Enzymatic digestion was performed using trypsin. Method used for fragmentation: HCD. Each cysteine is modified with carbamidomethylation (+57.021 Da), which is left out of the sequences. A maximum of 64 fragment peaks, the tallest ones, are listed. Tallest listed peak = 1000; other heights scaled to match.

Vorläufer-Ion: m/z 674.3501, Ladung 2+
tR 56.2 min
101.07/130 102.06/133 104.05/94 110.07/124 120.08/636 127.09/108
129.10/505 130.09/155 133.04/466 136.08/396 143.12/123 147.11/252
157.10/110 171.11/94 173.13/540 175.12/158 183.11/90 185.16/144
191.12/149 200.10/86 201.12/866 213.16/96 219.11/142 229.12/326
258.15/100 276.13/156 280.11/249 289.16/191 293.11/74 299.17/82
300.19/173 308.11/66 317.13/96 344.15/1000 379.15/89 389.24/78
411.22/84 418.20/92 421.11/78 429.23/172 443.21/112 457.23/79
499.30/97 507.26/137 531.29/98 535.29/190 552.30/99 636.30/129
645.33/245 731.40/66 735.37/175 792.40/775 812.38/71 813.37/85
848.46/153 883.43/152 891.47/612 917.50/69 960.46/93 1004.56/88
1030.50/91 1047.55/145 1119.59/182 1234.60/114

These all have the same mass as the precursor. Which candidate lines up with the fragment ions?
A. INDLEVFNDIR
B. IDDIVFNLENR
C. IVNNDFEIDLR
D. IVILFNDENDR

The peptide is IDDIVFNLENR (B). The b and y ion matches total 2 for A, 13 for B, 3 for C and 3 for D.

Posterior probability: 99%
Assigned peaks: imm(E) (102.06); imm(F) (120.08); y1 (175.12); int(IV-CO) (185.16); a2 (201.12); int(IV) (213.16); b2 (229.12); y2 (289.16); b3 (344.15); y3 (418.20); a4 (429.23); int(DDIV) (443.21); b4 (457.23); y4 (531.29); y5 (645.33); y6 (792.40); y7 (891.47); y8 (1004.56); y9 (1119.59); y10 (1234.60)
Likely also present: GVCFAMEYLEK (2+), giving y1 (147.11); b2 (157.10); b3 (317.13); y3 (389.24); y4 (552.30); y6 (812.38); y7 (883.43)